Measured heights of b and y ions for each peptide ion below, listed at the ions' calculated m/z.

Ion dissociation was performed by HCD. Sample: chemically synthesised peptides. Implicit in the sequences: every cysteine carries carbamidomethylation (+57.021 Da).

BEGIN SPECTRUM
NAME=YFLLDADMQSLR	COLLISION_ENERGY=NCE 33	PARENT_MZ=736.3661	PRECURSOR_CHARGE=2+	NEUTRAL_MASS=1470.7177
> 935.425/100 = y8+
> 311.139/84 = b2+
> 1048.509/73 = y9+
> 1161.593/62 = y10+
> 820.398/48 = y7+
> 634.334/39 = y5+
> 749.361/22 = y6+
> 175.119/21 = y1+
> 424.223/17 = b3+
> 1308.662/8 = y11+
> 503.294/6 = y4+
> 288.203/5 = y2+
> 375.235/5 = y3+
END SPECTRUM

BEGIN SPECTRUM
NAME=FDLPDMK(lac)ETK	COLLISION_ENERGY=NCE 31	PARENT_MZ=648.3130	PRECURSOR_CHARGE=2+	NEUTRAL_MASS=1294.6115
> 920.439/100 = y7+
> 263.103/88 = b2+
> 460.723/57 = y7++
> 708.360/25 = y5+
> 823.387/21 = y6+
> 517.265/16 = y8++
> 147.113/15 = y1+
> 577.319/13 = y4+
> 1033.523/11 = y8+
> 376.187/9 = b3+
> 377.203/8 = y3+
> 248.160/8 = y2+
> 1148.550/6 = y9+
> 574.779/1 = y9++
> 919.423/1 = b7+
END SPECTRUM

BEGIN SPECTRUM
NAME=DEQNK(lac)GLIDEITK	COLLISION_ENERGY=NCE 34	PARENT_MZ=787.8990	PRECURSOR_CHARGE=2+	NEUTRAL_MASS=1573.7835
> 888.504/100 = y8+
> 248.160/45 = y2+
> 718.398/40 = y6+
> 605.314/39 = y5+
> 245.077/39 = b2+
> 1088.620/34 = y9+
> 1202.663/25 = y10+
> 687.294/24 = b5+
> 490.287/23 = y4+
> 147.113/23 = y1+
> 361.245/18 = y3+
> 373.135/18 = b3+
> 831.482/16 = y7+
> 487.178/13 = b4+
> 744.316/4 = b6+
> 1330.721/4 = y11+
> 857.400/3 = b7+
END SPECTRUM

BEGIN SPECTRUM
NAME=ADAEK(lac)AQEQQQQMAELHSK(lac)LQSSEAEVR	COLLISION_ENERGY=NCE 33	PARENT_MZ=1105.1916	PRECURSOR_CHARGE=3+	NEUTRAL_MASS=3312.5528
> 1305.664/100 = y11+
> 1442.723/61 = y12+
> 1018.516/56 = y9+
> 258.108/48 = b3+
> 274.187/43 = y2+
> 777.374/43 = y7+
> 905.432/39 = y8+
> 1218.632/35 = y10+
> 587.267/34 = b5+
> 1555.807/33 = y13+
> 474.267/25 = y4+
> 187.071/24 = b2+
> 175.119/24 = y1+
> 387.151/22 = b4+
> 690.342/20 = y6+
> 1364.154/19 = y23++
> 1356.132/18 = b23++
> 658.304/18 = b6+
> 721.865/17 = y12++
> 1264.606/16 = y21++
> 1684.850/16 = y14+
> 1755.887/14 = y15+
> 842.929/12 = y14++
> 878.447/10 = y15++
> 1007.997/9 = y17++
> 1136.055/9 = y19++
> 1886.928/7 = y16+
> 943.967/7 = y16++
END SPECTRUM

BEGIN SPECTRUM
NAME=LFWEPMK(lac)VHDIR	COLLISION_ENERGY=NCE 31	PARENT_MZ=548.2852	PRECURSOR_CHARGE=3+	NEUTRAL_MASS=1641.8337
> 534.287/100 = y8++
> 288.203/78 = y2+
> 1067.567/39 = y8+
> 540.289/33 = y4+
> 175.119/32 = y1+
> 639.357/19 = y5+
> 261.160/16 = b2+
> 839.473/16 = y6+
> 403.230/8 = y3+
> 485.761/6 = y7++
> 420.240/5 = y6++
> 970.514/5 = y7+
> 576.282/4 = b4+
> 552.283/3 = b8++
> 598.808/2 = y9++
> 765.382/2 = y11++
> 691.848/2 = y10++
> 673.334/1 = b5+
> 447.239/1 = b3+
> 270.648/1 = y4++
> 804.375/1 = b6+
END SPECTRUM